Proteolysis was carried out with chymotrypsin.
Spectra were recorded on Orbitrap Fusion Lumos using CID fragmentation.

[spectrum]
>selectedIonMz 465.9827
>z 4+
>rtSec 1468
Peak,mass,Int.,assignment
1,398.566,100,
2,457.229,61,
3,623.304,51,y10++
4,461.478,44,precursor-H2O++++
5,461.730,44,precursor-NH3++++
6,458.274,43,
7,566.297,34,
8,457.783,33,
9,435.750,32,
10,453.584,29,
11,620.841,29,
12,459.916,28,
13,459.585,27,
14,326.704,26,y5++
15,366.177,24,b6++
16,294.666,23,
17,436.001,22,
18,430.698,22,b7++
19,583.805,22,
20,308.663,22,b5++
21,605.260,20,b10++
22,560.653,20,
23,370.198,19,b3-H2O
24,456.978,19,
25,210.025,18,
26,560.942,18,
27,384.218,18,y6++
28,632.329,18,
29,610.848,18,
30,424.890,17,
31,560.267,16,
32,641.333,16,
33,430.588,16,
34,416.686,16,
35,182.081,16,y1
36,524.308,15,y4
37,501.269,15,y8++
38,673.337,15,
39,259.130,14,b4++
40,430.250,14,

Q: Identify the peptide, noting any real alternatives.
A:
- HLHEVDEAYN[+0.9840]KIKTY, 0.98